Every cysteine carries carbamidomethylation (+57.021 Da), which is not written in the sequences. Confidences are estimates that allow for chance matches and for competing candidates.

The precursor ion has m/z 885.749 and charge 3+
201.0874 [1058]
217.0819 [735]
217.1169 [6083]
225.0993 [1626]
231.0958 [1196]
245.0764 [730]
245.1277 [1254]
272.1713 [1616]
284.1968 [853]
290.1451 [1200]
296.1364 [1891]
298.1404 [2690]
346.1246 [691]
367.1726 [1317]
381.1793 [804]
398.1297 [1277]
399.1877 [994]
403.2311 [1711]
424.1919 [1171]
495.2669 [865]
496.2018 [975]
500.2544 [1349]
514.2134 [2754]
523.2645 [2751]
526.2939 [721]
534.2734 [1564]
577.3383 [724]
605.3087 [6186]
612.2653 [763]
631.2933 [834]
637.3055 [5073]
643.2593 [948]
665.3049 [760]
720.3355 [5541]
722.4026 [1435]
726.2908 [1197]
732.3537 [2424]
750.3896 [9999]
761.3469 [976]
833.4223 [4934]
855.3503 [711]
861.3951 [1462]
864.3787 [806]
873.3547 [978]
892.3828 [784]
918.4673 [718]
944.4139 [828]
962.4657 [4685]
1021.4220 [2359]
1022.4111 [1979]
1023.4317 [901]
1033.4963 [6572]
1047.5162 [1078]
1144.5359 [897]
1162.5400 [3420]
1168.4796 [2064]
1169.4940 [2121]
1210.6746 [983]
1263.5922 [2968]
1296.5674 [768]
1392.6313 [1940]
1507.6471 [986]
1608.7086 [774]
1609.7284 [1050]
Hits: {"SHAAGVNIPAETDETEAEIDAMIDR": "near certain, 99%"}
Modifications: none
Calculated mass: 2654.2130 Da
Matched intensity: 67%
Bond coverage: 21 of 24
Observed mass: 2654.225 Da
Marked peaks: 201.0874 -> internal-AE, 217.0819 -> internal-TD, 225.0993 -> b2, 231.0958 -> internal-ET, 245.0764 -> internal-DE, 290.1451 -> y2, 296.1364 -> b3, 298.1404 -> internal-PAE, 346.1246 -> internal-ETD, 367.1726 -> b4, 399.1877 -> internal-PAET, 403.2311 -> y3, 424.1919 -> b5, 495.2669 -> a6, 514.2134 -> internal-PAETD, 523.2645 -> b6, 534.2734 -> y4, 605.3087 -> y5, 637.3055 -> b7, 643.2593 -> internal-PAETDE, 720.3355 -> y6, 750.3896 -> b8, 833.4223 -> y7, 918.4673 -> b10, 944.4139 -> y17-H2O++, 962.4657 -> y8, 1033.4963 -> y9, 1047.5162 -> b11, 1144.5359 -> y10-H2O, 1162.5400 -> y10, 1263.5922 -> b13, 1392.6313 -> b14, 1507.6471 -> y13, 1608.7086 -> y14

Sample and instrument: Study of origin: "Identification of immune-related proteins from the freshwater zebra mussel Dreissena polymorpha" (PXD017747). Organism(s): Dreissena polymorpha. Digestion of the proteins employed trypsin. The peptides were measured on Q Exactive HF.